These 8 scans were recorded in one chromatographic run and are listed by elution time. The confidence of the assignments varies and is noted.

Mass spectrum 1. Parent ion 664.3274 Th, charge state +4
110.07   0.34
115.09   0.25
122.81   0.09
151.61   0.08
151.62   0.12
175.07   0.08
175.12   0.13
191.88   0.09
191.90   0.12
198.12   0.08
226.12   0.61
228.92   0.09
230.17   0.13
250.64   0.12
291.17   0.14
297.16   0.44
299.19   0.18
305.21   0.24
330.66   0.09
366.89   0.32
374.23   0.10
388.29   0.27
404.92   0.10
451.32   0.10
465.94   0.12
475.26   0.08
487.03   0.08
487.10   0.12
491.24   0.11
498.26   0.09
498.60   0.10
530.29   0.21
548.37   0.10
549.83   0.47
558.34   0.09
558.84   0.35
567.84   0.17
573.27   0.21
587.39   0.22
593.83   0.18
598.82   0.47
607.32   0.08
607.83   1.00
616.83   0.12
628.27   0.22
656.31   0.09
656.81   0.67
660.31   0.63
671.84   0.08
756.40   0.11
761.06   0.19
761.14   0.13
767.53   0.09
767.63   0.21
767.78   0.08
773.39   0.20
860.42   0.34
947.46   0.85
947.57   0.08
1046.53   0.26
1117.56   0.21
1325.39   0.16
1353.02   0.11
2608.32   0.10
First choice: (tmtpro)-S(ph)SS(ph)PGK(tmtpro)PQAVSSLSSSHSR
Probability: 0.50
Not ruled out: (tmtpro)-S(ph)S(ph)SPGK(tmtpro)PQAVSSLSSSHSR (0.25); (tmtpro)-SS(ph)S(ph)PGK(tmtpro)PQAVSSLSSSHSR (0.20)
Explained peaks (first sequence):
607.83	b6-H3PO4^2+
947.46	y9
656.81	b6^2+
660.31	y6
297.16	PQA internal
860.42	y8
110.07	immonium H
1046.53	y10
305.21	cleaved tag
628.27	b3-H3PO4
587.39	PGK(tmtpro) internal
573.27	y5
1117.56	y11
773.39	y7
175.12	y1
330.66	y6^2+
671.84	y13^2+

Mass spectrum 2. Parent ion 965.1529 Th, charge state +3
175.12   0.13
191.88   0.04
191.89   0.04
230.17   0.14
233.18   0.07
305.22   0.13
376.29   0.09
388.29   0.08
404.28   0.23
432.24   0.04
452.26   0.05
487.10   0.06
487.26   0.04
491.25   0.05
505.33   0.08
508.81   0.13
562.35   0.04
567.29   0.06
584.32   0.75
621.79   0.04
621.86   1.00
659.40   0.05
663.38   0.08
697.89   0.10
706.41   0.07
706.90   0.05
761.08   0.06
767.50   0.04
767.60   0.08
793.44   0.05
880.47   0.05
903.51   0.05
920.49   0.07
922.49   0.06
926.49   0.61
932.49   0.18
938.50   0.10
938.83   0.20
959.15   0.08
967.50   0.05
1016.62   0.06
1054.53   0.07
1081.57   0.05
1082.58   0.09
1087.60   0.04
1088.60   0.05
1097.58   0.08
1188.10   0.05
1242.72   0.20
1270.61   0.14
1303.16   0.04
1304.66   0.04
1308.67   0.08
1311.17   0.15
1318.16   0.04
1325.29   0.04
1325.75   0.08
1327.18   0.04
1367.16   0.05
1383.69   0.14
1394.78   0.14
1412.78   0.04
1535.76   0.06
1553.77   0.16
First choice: (tmtpro)-VTGGSSSSSSELST(ph)PEK(tmtpro)PPSQR
Probability: 0.99
Modified residues: a TMTpro tag on the N-terminus, phosphorylation on T14 and a TMTpro tag on K17 | Monoisotopic mass: 2892.4363 Da | Error: +0.2 ppm
Explained peaks:
621.86	y8^2+
584.32	y5
404.28	b1
1242.72	y8
932.49	parent-H3PO4^3+
1553.77	b14-H3PO4
1311.17	b21-H3PO4^2+
1270.61	b11
1383.69	b12
175.12	y1
508.81	y6^2+
305.22	cleaved tag
376.29	a1
505.33	b2
1325.75	y9-H3PO4
959.15	parent-H2O^3+
663.38	y9-H3PO4^2+
1054.53	b9
706.41	b5
567.29	y5-NH3
1016.62	y6
880.47	b7
793.44	b6
706.90	y10-H3PO4^2+
967.50	b8
659.40	PEK(tmtpro) internal
1412.78	y10-H3PO4
487.26	y4
562.35	b3

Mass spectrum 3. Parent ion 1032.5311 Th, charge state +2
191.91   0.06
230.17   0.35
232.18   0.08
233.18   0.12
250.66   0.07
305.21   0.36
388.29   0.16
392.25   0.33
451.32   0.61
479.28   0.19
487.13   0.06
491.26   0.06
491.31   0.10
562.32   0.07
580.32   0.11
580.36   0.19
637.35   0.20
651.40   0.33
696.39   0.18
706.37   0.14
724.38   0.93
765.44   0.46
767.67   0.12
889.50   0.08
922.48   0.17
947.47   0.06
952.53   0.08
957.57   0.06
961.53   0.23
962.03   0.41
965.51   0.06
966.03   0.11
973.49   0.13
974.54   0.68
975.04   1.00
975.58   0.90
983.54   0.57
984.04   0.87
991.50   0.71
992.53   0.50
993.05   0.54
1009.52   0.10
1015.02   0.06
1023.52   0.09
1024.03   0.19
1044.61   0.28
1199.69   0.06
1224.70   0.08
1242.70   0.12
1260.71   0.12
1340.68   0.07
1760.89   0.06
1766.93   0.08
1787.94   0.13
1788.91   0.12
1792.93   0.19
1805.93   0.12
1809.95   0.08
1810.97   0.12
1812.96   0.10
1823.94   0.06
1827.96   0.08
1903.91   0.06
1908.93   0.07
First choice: (tmtpro)-SSTGSPTS(ph)PINAEK(tmtpro)
Probability: 0.99
Modified residues: a TMTpro tag on the N-terminus, phosphorylation on S8 and a TMTpro tag on K14 | Monoisotopic mass: 2063.0433 Da | Error: +2.1 ppm
Explained peaks:
724.38	b5
975.58	y6
984.04	parent-H3PO4^2+ isotope
991.50	b8-H3PO4
451.32	y1
983.54	parent-H3PO4^2+
765.44	y4
305.21	cleaved tag
651.40	y3
392.25	b1
1044.61	y7-H3PO4
637.35	b4
479.28	b2
580.36	y2
1024.03	parent-H2O^2+ isotope
696.39	a5
922.48	b7
706.37	b5-H2O
1242.70	y9-H3PO4
580.32	b3
1023.52	parent-H2O^2+
1340.68	y9
562.32	b3-H2O
957.57	y6-H2O

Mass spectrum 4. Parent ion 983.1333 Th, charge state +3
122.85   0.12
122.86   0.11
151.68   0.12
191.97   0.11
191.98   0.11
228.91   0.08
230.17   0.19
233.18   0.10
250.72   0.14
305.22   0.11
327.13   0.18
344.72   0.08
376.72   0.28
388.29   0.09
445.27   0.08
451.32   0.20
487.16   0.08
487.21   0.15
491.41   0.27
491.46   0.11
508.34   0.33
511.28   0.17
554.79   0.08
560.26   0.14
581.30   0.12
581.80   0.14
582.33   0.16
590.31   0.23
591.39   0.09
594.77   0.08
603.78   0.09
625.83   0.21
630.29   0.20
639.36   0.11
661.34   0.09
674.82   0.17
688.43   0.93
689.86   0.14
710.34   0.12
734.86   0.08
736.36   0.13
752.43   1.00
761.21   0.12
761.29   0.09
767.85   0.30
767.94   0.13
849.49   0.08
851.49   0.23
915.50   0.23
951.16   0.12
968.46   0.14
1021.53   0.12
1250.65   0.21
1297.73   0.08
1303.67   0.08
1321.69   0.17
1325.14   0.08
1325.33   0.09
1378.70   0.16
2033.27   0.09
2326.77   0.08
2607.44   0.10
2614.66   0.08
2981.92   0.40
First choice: (tmtpro)-S(ph)AHGPLGDSAAAGPGGDTEYPM(ox)GK(tmtpro)
Probability: 0.99
Modified residues: a TMTpro tag on the N-terminus, phosphorylation on S1, oxidation on M22 and a TMTpro tag on K24 | Monoisotopic mass: 2946.3716 Da | Error: +2.2 ppm
Explained peaks:
752.43	y4
688.43	y4-CH4SO
508.34	y2
376.72	y4^2+
851.49	y5-CH4SO
915.50	y5
590.31	b10-H3PO4^2+
625.83	b11-H3PO4^2+
1250.65	b11-H3PO4
630.29	b10-H2O^2+
451.32	y1
327.13	PGGD internal
674.82	b11^2+
1321.69	b12-H3PO4
511.28	b8-H3PO4^2+
1378.70	b13-H3PO4
582.33	b3-H3PO4
560.26	b8^2+
689.86	b13-H3PO4^2+
736.36	y11^2+
1021.53	b8-H3PO4
710.34	b12^2+
305.22	cleaved tag
639.36	b4-H3PO4
603.78	b9^2+
661.34	b12-H3PO4^2+
849.49	b6-H3PO4
445.27	b2-H3PO4
344.72	y4-CH4SO^2+
554.79	b9-H3PO4^2+
594.77	b9-H2O^2+

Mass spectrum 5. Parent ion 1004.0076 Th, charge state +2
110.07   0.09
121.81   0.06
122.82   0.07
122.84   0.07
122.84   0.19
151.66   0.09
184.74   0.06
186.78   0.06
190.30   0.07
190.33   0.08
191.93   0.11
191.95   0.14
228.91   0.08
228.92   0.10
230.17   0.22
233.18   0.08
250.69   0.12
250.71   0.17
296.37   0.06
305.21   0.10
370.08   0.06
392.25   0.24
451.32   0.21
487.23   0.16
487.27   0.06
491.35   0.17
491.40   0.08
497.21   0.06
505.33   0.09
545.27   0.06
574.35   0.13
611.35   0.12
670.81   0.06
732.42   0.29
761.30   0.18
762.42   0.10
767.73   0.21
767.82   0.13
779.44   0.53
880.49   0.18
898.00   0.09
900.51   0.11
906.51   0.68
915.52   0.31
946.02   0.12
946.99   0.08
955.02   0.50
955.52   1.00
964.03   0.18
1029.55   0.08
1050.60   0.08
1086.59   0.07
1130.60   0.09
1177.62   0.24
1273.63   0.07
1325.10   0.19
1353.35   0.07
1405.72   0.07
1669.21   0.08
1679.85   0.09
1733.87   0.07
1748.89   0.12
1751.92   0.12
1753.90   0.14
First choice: (tmtpro)-SIS(ph)GTPAETPAC(cam)K(tmtpro)
Probability: 0.60
Not ruled out: (tmtpro)-SISGT(ph)PAETPAC(cam)K(tmtpro) (0.40)
Explained peaks (first sequence):
955.52	parent-H3PO4^2+ isotope
779.44	y4
955.02	parent-H3PO4^2+
732.42	b5-H3PO4
1177.62	y8
392.25	b1
451.32	y1
880.49	y5
574.35	b3-H3PO4
611.35	y2
900.51	b7-H3PO4
762.42	y4-NH3
305.21	cleaved tag
1130.60	b9-H3PO4
505.33	b2
1029.55	b8-H3PO4

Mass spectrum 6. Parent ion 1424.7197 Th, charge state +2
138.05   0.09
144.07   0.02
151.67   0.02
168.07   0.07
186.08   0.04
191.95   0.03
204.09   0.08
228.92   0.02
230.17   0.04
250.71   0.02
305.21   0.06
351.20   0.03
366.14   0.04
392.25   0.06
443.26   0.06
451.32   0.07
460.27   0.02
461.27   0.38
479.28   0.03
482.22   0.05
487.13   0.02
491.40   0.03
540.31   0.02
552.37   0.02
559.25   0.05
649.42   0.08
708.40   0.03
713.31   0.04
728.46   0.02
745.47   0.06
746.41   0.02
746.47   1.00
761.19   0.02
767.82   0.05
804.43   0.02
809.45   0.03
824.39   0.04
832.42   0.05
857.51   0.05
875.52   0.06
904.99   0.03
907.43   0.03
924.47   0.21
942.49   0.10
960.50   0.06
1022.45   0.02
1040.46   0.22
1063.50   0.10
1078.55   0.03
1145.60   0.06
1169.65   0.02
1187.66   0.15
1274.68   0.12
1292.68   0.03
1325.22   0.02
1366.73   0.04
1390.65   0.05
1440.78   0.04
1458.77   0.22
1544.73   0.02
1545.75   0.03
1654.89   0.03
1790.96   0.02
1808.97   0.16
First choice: (tmtpro)-SS(ph)PPATDPGPVPSSPSQEPPTK(tmtpro)
Probability: 0.99
Modified residues: a TMTpro tag on the N-terminus, phosphorylation on S2 and a TMTpro tag on K22 | Monoisotopic mass: 2847.4189 Da | Error: +2.1 ppm
Explained peaks:
746.47	y4
461.27	b2-H3PO4
1458.77	y11
1040.46	b7
1808.97	y15
1187.66	y8
942.49	b7-H3PO4
649.42	y3
451.32	y1
305.21	cleaved tag
392.25	b1
1145.60	y20^2+
875.52	y5
857.51	y5-H2O
482.22	PPATD internal
1390.65	b11
559.25	b2
1440.78	y11-H2O
824.39	b5
1654.89	y13
907.43	b6-H2O
1292.68	b11-H3PO4
904.99	y15^2+
351.20	PGPV internal
1790.96	y15-H2O
1169.65	y8-H2O
728.46	y4-H2O
1022.45	b7-H2O
552.37	y2

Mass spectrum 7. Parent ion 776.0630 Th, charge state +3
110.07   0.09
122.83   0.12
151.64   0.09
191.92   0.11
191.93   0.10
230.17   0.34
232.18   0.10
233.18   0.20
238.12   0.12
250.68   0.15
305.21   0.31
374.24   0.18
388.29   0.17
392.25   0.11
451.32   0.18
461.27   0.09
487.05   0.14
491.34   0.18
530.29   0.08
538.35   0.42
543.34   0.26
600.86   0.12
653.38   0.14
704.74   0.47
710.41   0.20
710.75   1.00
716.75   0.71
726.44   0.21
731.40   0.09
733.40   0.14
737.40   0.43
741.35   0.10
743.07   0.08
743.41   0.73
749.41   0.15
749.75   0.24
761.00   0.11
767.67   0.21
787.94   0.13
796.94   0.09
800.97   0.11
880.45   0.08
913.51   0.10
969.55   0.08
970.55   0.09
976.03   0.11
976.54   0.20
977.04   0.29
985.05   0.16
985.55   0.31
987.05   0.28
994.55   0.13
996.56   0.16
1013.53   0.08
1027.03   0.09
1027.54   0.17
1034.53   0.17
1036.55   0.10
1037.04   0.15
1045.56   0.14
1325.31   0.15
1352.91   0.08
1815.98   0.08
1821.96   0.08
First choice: (tmtpro)-SS(ph)S(ph)ISSIDK(tmtpro)DSK(tmtpro)
Probability: 0.85
Modified residues: a TMTpro tag on the N-terminus, phosphorylation on S2, phosphorylation on S3, a TMTpro tag on K9 and a TMTpro tag on K12 | Monoisotopic mass: 2325.1688 Da | Error: -0.7 ppm
Explained peaks:
743.41	parent-H3PO4^3+
538.35	y2
305.21	cleaved tag
543.34	y4^2+
451.32	y1
653.38	y3
600.86	y5^2+
800.97	y9^2+
392.25	b1
741.35	b4-H3PO4
461.27	b2-H3PO4

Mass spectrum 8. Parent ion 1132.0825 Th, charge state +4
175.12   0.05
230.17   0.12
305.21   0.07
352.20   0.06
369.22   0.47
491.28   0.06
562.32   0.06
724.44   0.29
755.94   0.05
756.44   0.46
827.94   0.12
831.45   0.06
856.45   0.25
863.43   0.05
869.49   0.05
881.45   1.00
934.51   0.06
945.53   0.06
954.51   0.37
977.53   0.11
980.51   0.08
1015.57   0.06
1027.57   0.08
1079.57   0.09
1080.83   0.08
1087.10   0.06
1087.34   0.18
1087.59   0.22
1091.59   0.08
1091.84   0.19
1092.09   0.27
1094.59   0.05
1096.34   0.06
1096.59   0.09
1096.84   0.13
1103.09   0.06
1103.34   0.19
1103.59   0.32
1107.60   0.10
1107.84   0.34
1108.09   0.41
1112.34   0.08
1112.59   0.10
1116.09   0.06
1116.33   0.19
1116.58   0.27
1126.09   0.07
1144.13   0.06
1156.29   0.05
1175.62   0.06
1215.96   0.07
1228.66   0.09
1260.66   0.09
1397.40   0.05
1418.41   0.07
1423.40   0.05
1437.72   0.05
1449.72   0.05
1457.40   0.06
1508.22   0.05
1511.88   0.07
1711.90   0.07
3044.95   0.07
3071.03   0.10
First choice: (tmtpro)-GEAM(ox)ATVVK(tmtpro)PEESPAEVTS(ph)PVGPEK(tmtpro)DPGSAAEPPR
Probability: 0.85
Modified residues: a TMTpro tag on the N-terminus, oxidation on M4, a TMTpro tag on K9, phosphorylation on S19 and a TMTpro tag on K25 | Monoisotopic mass: 4524.2917 Da | Error: +2.0 ppm
Explained peaks:
369.22	y3
756.44	b9^2+
1108.09	parent-H3PO4^4+ 2nd isotope
954.51	y16^2+
1107.84	parent-H3PO4^4+ isotope
856.45	y14^2+
827.94	y13^2+
977.53	b13^2+
1107.60	parent-H3PO4^4+
1079.57	b8
1260.66	b19-H3PO4^2+
980.51	b7
1126.09	b16^2+
305.21	cleaved tag
1511.88	b9
1711.90	y14
1175.62	b17^2+
1015.57	b8-CH4SO
562.32	b3
352.20	y3-NH3
491.28	b2
175.12	y1
869.49	b11^2+
863.43	b6-H2O

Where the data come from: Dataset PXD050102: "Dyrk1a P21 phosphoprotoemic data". Source organism: Mus musculus. Whole brains snap-frozen, trypsin-digested, fractionated by solid-phase extraction; phosphopeptides enriched by site-specific antibody immunoaffinity (protein A beads); LC-MS/MS on Orbitrap Fusion. Experimental condition: material: whole brain; time: postnatal day 21; extract: phosphopeptide immunoaffinity enrichment. Digestion enzyme: trypsin. Acquisition: HCD on Orbitrap Fusion.